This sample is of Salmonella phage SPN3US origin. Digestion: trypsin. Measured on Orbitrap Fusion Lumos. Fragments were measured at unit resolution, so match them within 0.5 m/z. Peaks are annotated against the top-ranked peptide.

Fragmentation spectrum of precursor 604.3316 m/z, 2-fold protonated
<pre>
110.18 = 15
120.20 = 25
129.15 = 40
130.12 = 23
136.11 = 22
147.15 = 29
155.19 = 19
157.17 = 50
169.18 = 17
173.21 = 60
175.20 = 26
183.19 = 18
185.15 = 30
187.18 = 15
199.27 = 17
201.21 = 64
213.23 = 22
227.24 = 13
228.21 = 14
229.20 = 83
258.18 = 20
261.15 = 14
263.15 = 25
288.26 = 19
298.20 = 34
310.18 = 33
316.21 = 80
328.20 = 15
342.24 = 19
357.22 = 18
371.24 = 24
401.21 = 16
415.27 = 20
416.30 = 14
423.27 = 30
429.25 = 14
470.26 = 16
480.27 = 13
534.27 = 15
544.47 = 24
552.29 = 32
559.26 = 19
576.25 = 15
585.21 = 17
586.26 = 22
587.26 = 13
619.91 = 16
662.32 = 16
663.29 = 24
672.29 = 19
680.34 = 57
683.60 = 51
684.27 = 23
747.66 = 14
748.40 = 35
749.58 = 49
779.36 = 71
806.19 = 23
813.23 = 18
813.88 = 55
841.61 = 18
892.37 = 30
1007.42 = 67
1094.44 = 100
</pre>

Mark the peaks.
147.15 = y1 | 310.18 = y2 | 423.27 = y3 | 552.29 = y4 | 680.34 = y5 | 779.36 = y6 | 892.37 = y7 | 1007.42 = y8 | 1094.44 = y9 | 201.21 = b2 | 316.21 = b3 | 429.25 = b4 | 129.15 = y1-H2O | 534.27 = y4-H2O | 662.32 = y5-H2O | 663.29 = y5-NH3 | 183.19 = b2-H2O | 298.20 = b3-H2O | 173.21 = a2 | 288.26 = a3 | 401.21 = a4 | 136.11 = imm. Y

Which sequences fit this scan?
ISDLVQELYK [firm]

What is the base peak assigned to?
The peak at m/z 1094.44 is y9: the last 9 residues (SDLVQELYK), charge 1+.

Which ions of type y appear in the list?
y1, y2, y3, y4, y5, y6, y7, y8 and y9.

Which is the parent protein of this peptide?
Uncharacterized protein (SPN3US_0137, G5DEN0), residues 115 to 124.